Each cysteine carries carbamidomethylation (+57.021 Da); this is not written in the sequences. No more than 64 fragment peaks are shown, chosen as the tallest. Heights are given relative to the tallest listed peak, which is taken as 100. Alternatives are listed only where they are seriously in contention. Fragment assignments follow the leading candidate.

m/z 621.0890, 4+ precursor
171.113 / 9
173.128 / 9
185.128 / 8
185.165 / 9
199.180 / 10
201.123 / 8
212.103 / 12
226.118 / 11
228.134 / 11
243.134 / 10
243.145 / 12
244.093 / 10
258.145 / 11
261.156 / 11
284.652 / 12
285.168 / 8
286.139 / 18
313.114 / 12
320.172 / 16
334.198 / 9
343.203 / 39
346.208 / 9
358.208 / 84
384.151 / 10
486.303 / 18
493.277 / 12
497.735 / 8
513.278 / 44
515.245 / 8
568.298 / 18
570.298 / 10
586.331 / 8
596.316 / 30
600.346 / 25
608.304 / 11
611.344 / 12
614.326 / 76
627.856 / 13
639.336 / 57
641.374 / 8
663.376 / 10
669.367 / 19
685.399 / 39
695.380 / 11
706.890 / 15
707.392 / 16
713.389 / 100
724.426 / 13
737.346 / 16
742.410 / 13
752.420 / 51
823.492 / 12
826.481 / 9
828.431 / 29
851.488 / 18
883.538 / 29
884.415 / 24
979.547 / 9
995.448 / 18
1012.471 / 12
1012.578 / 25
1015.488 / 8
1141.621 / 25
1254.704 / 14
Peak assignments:
  171.113 internal LG
  173.128 internal TV-CO
  185.128 internal AL
  201.123 internal TV
  212.103 internal PGG
  228.134 internal LN
  243.134 internal LE
  243.145 y_3-H2O
  244.093 internal GDA
  261.156 y_3
  285.168 b_3
  286.139 internal LGD
  358.208 y_4
  486.303 y_5
  513.278 b_5
  586.331 a_6
  596.316 b_6-H2O
  600.346 y_6
  614.326 b_6
  627.856 y_12 2+
  663.376 y_13 2+
  685.399 a_7
  706.890 y_14 2+
  707.392 y_14 2+ M+1
  713.389 b_7
  742.410 y_15 2+
  826.481 b_8
  883.538 y_9
  1012.578 y_10
  1141.621 y_11
  1254.704 y_12
Top hit: AGRIDTVLGDASALEEGLLNKPGGK (confidence 0.99)
Chemical formula: C106H181N31O37
Calculated mass: 2480.3235 Da
Error: +1.4 ppm
Bonds covered: 16 of 24
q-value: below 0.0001
Species: Aliivibrio salmonicida
Measured neutral mass: 2480.327 Da
Likely interfering peptide: RWPQALVQFEDFAQK (3+), giving y_3 346.208, y_4 493.277, b_4 568.298, y_5 608.304, b_5 639.336, y_6 737.346, b_6 752.420, b_7 851.488, y_7 884.415, b_8 979.547, y_8 1012.471

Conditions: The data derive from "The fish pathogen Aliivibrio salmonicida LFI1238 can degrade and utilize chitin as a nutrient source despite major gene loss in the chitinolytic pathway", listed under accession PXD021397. This sample is of Aliivibrio salmonicida LFI1238 origin. Sample details: strain: LFI1238; medium: minimal medium with 1% beta-chitin as sole carbon source; time: mid-exponential phase. The digestion used trypsin. Spectra were recorded on Q Exactive using HCD fragmentation.